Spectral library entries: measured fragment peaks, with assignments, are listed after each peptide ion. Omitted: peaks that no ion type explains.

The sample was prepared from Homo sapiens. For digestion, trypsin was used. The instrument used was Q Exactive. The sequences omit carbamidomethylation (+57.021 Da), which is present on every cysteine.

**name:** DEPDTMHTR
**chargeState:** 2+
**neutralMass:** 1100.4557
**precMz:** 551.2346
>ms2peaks
102.055 8 "E immonium"
110.072 12 "H immonium"
175.118 18 "y(1)+"
213.087 22 "int PD"
217.082 49 "a(2)+"
276.167 10 "y(2)+"
314.134 8 "a(3)+"
413.226 18 "y(3)+"
420.194 21 "y(7)-H2O++"
429.200 100 "y(7)++"
484.717 9 "y(8)-H2O++"
544.266 14 "y(4)+"
645.313 40 "y(5)+"
760.339 37 "y(6)+"
857.393 60 "y(7)+"
P(correct): 99%

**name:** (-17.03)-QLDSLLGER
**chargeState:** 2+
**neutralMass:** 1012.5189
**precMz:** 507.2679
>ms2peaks
102.056 9 "E immonium"
143.119 12 "int LG-CO"
158.092 9 "y(1)-NH3+"
171.113 10 "int LG"
197.129 53 "a(2)+"
201.124 38 "int SL"
203.066 15 "int DS"
225.121 37 "b(2)+"
229.118 16 "int LD"
340.153 16 "b(3)+"
361.183 87 "y(3)+"
409.177 44 "b(4)-H2O+"
427.184 32 "b(4)+"
474.268 100 "y(4)+"
587.352 28 "y(5)+"
674.382 24 "y(6)+"
789.406 12 "y(7)+"
P(correct): 99%